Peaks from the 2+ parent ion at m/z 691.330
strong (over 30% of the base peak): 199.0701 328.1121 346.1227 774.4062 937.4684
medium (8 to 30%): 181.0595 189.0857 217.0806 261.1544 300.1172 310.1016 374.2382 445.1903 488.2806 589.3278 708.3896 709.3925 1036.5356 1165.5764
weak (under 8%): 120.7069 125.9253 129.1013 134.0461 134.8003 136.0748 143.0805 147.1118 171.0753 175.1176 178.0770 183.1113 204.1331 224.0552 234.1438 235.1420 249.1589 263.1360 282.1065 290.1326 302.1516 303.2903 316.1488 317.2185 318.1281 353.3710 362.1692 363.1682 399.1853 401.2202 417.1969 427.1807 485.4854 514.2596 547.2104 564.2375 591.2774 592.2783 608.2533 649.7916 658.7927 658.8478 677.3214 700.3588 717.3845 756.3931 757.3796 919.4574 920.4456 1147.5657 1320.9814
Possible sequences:
#1 (+42.01)-SSEVYGQTNIGGK (moderate)
Marked peaks: 937.4684 y9; 774.4062 y8; 346.1227 b3; 328.1121 b3-H2O; 199.0701 b2-H2O; 1036.5356 y10; 261.1544 y3; 589.3278 y6; 217.0806 b2; 445.1903 b4; 189.0857 a2; 374.2382 y4; 488.2806 y5; 1165.5764 y11; 920.4456 y9-NH3; 427.1807 b4-H2O; 417.1969 a4; 757.3796 y8-NH3; 204.1331 y2; 136.0748 imm Y; 717.3845 y7; 235.1420 int(VY-CO); 919.4574 y9-H2O; 318.1281 a3; 129.1013 y1-H2O; 316.1488 int(SEV); 700.3588 y7-NH3; 1147.5657 y11-H2O; 608.2533 b5; 263.1360 int(VY); 756.3931 y8-H2O; 147.1118 y1

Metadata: The protein sample was treated with trypsin for digestion. Measured on Orbitrap Fusion Lumos (HCD).